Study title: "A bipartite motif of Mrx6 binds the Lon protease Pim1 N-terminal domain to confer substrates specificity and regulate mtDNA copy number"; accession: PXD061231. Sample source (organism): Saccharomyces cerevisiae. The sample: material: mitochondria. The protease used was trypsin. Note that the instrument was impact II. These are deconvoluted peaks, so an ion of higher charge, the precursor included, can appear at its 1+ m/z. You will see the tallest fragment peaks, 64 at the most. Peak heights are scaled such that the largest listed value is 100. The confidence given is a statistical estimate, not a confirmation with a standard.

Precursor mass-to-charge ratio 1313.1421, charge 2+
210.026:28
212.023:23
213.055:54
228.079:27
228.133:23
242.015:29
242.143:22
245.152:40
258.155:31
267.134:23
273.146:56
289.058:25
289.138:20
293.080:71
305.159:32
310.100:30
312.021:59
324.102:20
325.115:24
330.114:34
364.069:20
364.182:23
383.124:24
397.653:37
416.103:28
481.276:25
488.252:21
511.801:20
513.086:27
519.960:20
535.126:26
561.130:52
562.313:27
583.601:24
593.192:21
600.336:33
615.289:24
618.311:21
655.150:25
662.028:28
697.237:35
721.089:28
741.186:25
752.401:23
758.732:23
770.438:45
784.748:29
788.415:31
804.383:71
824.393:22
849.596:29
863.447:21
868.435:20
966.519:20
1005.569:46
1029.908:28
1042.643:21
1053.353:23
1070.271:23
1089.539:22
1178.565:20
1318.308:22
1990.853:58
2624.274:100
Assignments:
mz,ion
600.34,b(5)
618.31,y(5)
770.44,b(7)
804.38,y(6)
Candidate peptides:
1. LPLFEGLAYGASSTEADVWNIDEK: 0.60
2. none of these: 0.40